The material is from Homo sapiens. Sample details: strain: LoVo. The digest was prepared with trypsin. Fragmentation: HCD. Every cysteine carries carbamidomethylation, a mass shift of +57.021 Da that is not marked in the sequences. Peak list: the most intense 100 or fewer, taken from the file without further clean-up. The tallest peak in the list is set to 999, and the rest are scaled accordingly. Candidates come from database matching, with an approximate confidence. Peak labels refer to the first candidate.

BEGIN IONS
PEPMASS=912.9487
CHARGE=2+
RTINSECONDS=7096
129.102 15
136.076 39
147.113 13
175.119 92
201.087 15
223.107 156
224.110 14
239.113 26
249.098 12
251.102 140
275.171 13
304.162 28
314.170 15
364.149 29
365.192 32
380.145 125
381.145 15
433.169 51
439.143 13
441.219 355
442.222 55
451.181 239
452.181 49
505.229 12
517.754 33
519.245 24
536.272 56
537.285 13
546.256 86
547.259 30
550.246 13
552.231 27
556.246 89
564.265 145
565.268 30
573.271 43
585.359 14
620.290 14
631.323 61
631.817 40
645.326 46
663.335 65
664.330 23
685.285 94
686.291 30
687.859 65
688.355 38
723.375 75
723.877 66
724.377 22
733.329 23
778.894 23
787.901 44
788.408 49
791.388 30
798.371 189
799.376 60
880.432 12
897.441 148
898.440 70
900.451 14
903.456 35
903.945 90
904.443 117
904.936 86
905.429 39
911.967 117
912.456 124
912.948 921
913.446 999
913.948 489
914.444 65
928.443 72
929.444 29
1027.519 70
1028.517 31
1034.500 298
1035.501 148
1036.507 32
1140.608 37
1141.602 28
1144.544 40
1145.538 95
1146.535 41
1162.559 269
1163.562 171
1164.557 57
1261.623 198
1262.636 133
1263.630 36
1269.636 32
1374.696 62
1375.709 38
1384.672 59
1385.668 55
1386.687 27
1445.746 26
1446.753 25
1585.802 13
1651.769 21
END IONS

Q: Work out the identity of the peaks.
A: y1 at 175.119; y2 at 304.162; y3 at 441.219; y4 at 556.246; y5 at 685.285; y6 at 798.371; y7 at 897.441; y8 at 1034.500; y8++ at 517.754; y9 at 1162.559; y10 at 1261.623; y10++ at 631.323; y11++ at 687.859; y12 at 1445.746; y12++ at 723.375; y13++ at 787.901; b2 at 251.102; b3 at 380.145; b4 at 451.181; b5 at 564.265; b6 at 663.335; b7 at 791.388; b8 at 928.443; b9 at 1027.519; b10 at 1140.608; b11 at 1269.636; b12 at 1384.672; y9-H2O at 1144.544; y9-NH3 at 1145.538; y9-NH3++ at 573.271; y13-H2O++ at 778.894; b4-H2O at 433.169; b5-H2O at 546.256; b6-H2O at 645.326; a2 at 223.107; a5 at 536.272; a8 at 900.451; prec-H2O++ at 903.945; prec++ at 912.948; int. EA at 201.087; int. EAL at 314.170; int. YEA at 364.149; int. VQH at 365.192; imm. Y at 136.076; a2 isotope at 224.110; b3 isotope at 381.145; y3 isotope at 442.222; b4 isotope at 452.181; b5-H2O isotope at 547.259; b5 isotope at 565.268; y5 isotope at 686.291; y11++ isotope at 688.355; y12++ isotope at 723.877; y12++ 2nd isotope at 724.377; y13++ isotope at 788.408; y6 isotope at 799.376; y7 isotope at 898.440; prec-H2O++ isotope at 904.443; prec++ isotope at 913.446; prec++ 2nd isotope at 913.948; prec++ 3rd isotope at 914.444; b8 isotope at 929.444; b9 isotope at 1028.517; y8 isotope at 1035.501; y8 2nd isotope at 1036.507; y9-NH3 isotope at 1146.535; y9 isotope at 1163.562; y9 2nd isotope at 1164.557; y10 isotope at 1262.636; y10 2nd isotope at 1263.630; b12 isotope at 1385.668; y12 isotope at 1446.753

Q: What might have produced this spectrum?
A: SYEALVQHVIEDHER, probability 99%

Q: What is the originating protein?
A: Activity-dependent neuroprotector homeobox protein (ADNP, Q9H2P0), residues 232 to 246.